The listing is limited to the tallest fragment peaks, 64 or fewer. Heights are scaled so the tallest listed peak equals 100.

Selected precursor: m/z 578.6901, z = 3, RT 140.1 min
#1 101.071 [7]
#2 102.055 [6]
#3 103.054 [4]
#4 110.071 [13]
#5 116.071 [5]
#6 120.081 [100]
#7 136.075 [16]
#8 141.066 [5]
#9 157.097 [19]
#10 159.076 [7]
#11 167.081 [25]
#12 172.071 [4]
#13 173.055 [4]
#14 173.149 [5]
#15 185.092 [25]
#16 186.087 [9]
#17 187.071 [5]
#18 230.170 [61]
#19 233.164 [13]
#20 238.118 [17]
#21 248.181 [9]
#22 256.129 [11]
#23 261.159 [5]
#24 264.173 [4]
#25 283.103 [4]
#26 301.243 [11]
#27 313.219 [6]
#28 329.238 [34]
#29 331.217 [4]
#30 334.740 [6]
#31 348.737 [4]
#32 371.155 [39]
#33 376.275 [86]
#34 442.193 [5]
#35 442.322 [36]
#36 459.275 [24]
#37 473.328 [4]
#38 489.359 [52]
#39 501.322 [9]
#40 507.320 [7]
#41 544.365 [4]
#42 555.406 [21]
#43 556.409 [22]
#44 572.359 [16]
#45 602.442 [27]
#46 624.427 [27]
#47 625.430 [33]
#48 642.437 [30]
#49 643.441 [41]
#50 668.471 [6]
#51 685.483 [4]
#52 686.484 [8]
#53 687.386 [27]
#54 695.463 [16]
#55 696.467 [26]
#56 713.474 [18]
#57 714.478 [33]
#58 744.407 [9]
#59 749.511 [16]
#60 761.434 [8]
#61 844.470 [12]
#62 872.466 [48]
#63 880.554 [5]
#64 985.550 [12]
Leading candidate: [TMT6plex]-TQIDGQLFLIK[TMT6plex] [0.99]
Calculated mass: 1733.0493 Da; Precursor mass error: -0.5 ppm; Bond coverage: 10 of 10; Protein match: Conserved oligomeric Golgi complex subunit 3 (Cog3, Q8CI04); Residues: 596-606; Organism: Mus musculus; Neutral mass: 1733.048 Da
Matched peaks: 120.081 [imm F], 376.275 [y1], 230.170 [whole tag], 489.359 [y2], 872.466 [b6], 687.386 [b4], 602.442 [y3], 459.275 [b2], 749.511 [y4], 572.359 [b3], 985.550 [b7], 844.470 [a6], 744.407 [b5], 101.071 [imm Q], 331.217 [b1], 544.365 [a3]

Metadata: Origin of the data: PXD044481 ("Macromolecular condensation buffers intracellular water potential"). The origin of the sample is Mus musculus. Conditions of this sample: material: primary lung fibroblasts; tmt channels: control, hypoosmotic, hyperosmotic, low temperature, high temperature (duplicates) mixed in one run. The protein sample was treated with trypsin for digestion. The fragmentation method was HCD, and the measurements were made on Q Exactive.